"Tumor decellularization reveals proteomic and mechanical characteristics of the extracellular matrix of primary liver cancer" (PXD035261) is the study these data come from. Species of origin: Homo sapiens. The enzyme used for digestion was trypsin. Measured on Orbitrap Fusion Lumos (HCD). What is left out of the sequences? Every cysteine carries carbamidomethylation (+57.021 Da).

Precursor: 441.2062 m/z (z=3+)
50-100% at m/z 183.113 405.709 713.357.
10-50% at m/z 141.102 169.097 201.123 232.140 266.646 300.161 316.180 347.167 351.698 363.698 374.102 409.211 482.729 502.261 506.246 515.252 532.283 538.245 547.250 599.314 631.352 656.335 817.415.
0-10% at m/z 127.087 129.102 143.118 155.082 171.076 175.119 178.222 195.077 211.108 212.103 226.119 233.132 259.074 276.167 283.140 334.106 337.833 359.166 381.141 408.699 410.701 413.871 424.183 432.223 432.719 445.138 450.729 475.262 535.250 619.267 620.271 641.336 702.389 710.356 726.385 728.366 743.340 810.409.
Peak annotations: y1 +R 175.12, y2 +G 232.14, y3 +D 347.17, y4 +K 475.26, y5 +G 532.28, y5++ 266.65, y6 +V 631.35, y6++ 316.18, y7 +A 702.39, y7++ 351.70, y8 +D 817.42, y8++ 409.21, y9++ +M[+15.9949] 482.73, y10++ +E 547.25, y5-NH3 515.25, y9-CH4SO++ 450.73, y10-H2O++ 538.25, b2-H2O 211.11, a2 201.12, internal M[+15.9949]DA 334.11
Peptide: EVEM[+15.9949]DAVGKDGR
Posterior probability: 0.99
Monoisotopic mass: 1320.5980 Da | Mass error: -0.9 ppm | Explained intensity: 33% | Bonds covered: 10 of 11 | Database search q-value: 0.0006 | Organism: Homo sapiens